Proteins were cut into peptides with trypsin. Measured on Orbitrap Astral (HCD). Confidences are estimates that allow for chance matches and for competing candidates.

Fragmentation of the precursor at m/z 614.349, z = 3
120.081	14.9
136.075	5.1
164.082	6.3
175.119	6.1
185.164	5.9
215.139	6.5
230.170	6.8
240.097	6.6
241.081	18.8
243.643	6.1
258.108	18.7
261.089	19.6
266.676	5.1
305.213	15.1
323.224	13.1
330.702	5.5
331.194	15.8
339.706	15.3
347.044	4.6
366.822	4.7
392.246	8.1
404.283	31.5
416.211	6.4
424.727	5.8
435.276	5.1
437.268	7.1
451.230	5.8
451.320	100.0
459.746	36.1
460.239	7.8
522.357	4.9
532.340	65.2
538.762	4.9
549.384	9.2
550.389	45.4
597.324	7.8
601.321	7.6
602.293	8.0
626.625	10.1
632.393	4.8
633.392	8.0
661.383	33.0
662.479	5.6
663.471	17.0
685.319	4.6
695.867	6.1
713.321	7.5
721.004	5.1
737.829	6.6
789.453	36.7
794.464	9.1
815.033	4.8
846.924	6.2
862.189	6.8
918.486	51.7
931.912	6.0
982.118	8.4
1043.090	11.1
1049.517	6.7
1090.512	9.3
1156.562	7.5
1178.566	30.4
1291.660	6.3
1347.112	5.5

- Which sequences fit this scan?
  (+304.21)-VQEQEMELVK(+304.21) (prob. 99%)

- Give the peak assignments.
  - 240.097: QE-H2O internal
- 258.108: QE internal
- 261.089: EM internal
- 305.213: intact tag
- 404.283: b1
- 451.320: y1
- 532.340: b2
- 550.389: y2
- 633.392: a3
- 661.383: b3
- 663.471: y3
- 918.486: b5
- 1049.517: b6
- 1178.566: b7
- 1291.660: b8